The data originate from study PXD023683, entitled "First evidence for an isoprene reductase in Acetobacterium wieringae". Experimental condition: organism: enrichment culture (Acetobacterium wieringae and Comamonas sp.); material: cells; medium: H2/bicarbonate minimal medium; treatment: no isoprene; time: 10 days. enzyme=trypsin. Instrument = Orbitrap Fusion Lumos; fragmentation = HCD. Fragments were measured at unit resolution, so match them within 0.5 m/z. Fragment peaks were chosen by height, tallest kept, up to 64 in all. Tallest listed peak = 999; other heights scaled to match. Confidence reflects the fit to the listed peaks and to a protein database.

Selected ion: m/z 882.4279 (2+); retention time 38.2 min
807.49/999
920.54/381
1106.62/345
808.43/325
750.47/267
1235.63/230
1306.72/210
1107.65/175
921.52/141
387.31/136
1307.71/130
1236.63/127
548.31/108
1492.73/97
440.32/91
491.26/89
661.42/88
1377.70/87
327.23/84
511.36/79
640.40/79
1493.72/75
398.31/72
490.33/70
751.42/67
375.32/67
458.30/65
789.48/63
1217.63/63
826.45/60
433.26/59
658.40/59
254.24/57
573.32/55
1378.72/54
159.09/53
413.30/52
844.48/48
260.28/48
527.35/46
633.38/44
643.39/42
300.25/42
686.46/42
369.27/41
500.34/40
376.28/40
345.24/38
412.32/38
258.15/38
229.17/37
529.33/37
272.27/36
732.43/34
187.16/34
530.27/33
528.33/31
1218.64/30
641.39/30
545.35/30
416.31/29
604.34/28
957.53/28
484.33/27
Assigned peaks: 260.28 [y2], 375.32 [y3], 490.33 [y4], 750.47 [y6], 807.49 [y7], 920.54 [y8], 1106.62 [y9], 1235.63 [y10], 1306.72 [y11], 1377.70 [y12], 1492.73 [y13], 272.27 [b3], 387.31 [b4], 458.30 [b5], 529.33 [b6], 658.40 [b7], 844.48 [b8], 957.53 [b9], 732.43 [y6-H2O], 789.48 [y7-H2O], 1217.63 [y10-H2O], 254.24 [b3-H2O], 369.27 [b4-H2O], 440.32 [b5-H2O], 511.36 [b6-H2O], 640.40 [b7-H2O], 826.45 [b8-H2O], 751.42 [y6 13C], 808.43 [y7 13C], 921.52 [y8 13C], 1107.65 [y9 13C], 1236.63 [y10 13C], 1307.71 [y11 13C], 1378.72 [y12 13C], 1493.72 [y13 13C]
Candidates: {"GTIDAAEWIGPYDDLK": "99%"}
Mods: none; Mass error: -0.1 ppm; Explained intensity: 78%; Backbone bonds with an ion: 11 of 15; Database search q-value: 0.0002; Residues whose order the peaks leave open: G1-I3, P11-Y12, L15-K16